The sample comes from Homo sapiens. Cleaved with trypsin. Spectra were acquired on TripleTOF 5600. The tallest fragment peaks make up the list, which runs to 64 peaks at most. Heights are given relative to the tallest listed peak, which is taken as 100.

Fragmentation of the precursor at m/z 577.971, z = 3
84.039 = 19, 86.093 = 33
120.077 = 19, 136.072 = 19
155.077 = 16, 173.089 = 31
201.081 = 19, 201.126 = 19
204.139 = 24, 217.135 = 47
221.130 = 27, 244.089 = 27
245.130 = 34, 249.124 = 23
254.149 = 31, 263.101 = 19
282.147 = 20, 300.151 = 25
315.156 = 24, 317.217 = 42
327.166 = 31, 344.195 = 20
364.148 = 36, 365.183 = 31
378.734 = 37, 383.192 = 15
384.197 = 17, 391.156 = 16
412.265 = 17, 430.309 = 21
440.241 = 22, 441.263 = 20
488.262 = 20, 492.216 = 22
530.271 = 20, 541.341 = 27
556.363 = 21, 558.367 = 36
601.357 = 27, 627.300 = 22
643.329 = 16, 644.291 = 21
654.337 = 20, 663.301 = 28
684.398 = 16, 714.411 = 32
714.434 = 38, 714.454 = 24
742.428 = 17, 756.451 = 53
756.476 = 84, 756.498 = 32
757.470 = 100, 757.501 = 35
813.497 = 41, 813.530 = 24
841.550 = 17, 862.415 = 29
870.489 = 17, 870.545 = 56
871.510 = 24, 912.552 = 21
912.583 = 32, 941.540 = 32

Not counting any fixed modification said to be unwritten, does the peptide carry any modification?
No.

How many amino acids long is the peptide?
Peptide length = 16 residues.

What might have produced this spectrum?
{"EAVTFDQANPTQILGK": "near certain, 99%"}

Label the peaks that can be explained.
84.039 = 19 ?, 86.093 = 33 ?
120.077 = 19 ?, 136.072 = 19 ?
155.077 = 16 ?, 173.089 = 31 a2
201.081 = 19 ?, 201.126 = 19 ?
204.139 = 24 ?, 217.135 = 47 ?
221.130 = 27 ?, 244.089 = 27 ?
245.130 = 34 ?, 249.124 = 23 ?
254.149 = 31 ?, 263.101 = 19 ?
282.147 = 20 b3-H2O, 300.151 = 25 b3
315.156 = 24 ?, 317.217 = 42 y3
327.166 = 31 PTQ internal, 344.195 = 20 ?
364.148 = 36 TFD internal, 365.183 = 31 ?
378.734 = 37 y7++, 383.192 = 15 b4-H2O
384.197 = 17 ?, 391.156 = 16 ?
412.265 = 17 ?, 430.309 = 21 y4
440.241 = 22 ?, 441.263 = 20 ?
488.262 = 20 ?, 492.216 = 22 ?
530.271 = 20 b5-H2O, 541.341 = 27 y5-NH3
556.363 = 21 ?, 558.367 = 36 y5
601.357 = 27 ?, 627.300 = 22 ?
643.329 = 16 ?, 644.291 = 21 ?
654.337 = 20 ?, 663.301 = 28 b6
684.398 = 16 ?, 714.411 = 32 ?
714.434 = 38 ?, 714.454 = 24 ?
742.428 = 17 ?, 756.451 = 53 y7
756.476 = 84 ?, 756.498 = 32 ?
757.470 = 100 ?, 757.501 = 35 ?
813.497 = 41 ?, 813.530 = 24 ?
841.550 = 17 ?, 862.415 = 29 ?
870.489 = 17 y8, 870.545 = 56 ?
871.510 = 24 ?, 912.552 = 21 ?
912.583 = 32 ?, 941.540 = 32 y9

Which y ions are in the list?
y3, y4, y5, y7, y8 and y9.

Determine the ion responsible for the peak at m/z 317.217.
At m/z 317.217 the ion is y3, which denotes the last 3 residues (LGK), charge 1+.

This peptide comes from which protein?
Phospholipase A-2-activating protein (PLAA, Q9Y263), residues 539 to 554.

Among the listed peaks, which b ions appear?
b3 and b6.